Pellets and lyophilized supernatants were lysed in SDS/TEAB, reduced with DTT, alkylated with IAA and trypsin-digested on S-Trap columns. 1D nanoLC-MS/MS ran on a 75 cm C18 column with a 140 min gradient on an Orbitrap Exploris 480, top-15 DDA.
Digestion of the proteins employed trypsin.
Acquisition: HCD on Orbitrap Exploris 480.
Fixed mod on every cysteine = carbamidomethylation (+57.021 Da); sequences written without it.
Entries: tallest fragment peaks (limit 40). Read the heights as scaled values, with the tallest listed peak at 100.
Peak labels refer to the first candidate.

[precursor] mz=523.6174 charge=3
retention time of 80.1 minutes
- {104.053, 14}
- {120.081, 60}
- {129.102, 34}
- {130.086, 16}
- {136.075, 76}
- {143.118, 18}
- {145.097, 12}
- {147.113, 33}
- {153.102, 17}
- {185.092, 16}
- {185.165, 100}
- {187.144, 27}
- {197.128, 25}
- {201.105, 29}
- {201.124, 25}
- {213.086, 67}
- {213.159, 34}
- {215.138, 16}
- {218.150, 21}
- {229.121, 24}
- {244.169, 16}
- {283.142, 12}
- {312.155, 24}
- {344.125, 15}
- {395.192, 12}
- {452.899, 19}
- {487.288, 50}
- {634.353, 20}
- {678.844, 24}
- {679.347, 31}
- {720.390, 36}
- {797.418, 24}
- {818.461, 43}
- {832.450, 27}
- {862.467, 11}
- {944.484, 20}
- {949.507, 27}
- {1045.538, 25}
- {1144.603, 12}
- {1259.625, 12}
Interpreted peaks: 120.081 = immonium F, 129.102 = y1-H2O, 130.086 = y1-NH3, 136.075 = immonium Y, 147.113 = y1, 185.092 = internal-PD-CO, 185.165 = a2, 197.128 = internal-VP, 201.124 = internal-VT, 213.086 = internal-PD, 213.159 = b2, 312.155 = internal-VPD, 452.899 = y11+++, 487.288 = y4, 634.353 = y5, 678.844 = y11++, 679.347 = y11++ isotope, 797.418 = y6, 944.484 = y7, 1045.538 = y8, 1144.603 = y9, 1259.625 = y10
Peptide call: IVPDVTFYFPKDK, probability 99%
Calculated mass: 1567.8286 Da
Protein match: Porin family protein (DWX27_03710, A0A3E4KXZ2)
Location: 57-69
Observed mass: 1567.830 Da
Order taken from the database: I1-V2, P10-D12